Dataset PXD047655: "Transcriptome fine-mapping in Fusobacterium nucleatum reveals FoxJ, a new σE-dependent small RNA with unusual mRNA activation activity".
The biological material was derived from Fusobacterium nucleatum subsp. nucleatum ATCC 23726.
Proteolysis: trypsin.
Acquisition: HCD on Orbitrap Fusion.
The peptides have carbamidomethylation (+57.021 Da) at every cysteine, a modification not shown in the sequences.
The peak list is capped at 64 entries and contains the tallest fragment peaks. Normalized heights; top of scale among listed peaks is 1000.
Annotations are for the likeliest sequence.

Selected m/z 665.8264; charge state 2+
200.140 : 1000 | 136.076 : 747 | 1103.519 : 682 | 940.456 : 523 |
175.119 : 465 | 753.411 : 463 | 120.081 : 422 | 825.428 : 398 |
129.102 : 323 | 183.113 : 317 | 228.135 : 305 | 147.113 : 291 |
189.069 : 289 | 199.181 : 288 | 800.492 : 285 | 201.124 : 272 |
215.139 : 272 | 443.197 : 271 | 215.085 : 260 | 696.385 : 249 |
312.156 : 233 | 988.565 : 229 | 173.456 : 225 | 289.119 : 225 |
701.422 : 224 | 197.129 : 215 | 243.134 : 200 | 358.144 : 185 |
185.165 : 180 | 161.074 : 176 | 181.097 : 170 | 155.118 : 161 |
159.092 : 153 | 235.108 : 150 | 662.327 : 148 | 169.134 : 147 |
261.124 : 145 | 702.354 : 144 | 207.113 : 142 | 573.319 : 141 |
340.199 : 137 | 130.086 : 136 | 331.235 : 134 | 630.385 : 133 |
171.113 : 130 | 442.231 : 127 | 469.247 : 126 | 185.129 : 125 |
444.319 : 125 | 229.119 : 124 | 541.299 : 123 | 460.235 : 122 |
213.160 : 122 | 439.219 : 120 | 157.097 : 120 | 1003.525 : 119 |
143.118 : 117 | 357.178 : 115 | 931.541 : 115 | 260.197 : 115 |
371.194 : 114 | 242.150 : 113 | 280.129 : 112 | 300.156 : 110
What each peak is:
mz,ion
175.12,y1+
696.39,y5+
825.43,y6+
940.46,y7+
1103.52,y8+
228.14,b2+
200.14,a2+
120.08,imm(F)
136.08,imm(Y)
Candidates, best first: {"NLYDEFNFIR": 0.99}
Molecular formula: C62H87N15O18
Error: +2.2 ppm
Share of listed intensity explained: 33%
Bond coverage: 5 of 9
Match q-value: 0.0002
Protein: AAA-ATPase-like domain-containing protein (HMPREF0397_1923, D5RFD8)
Location: 145-154
Protein's organism: Fusobacterium nucleatum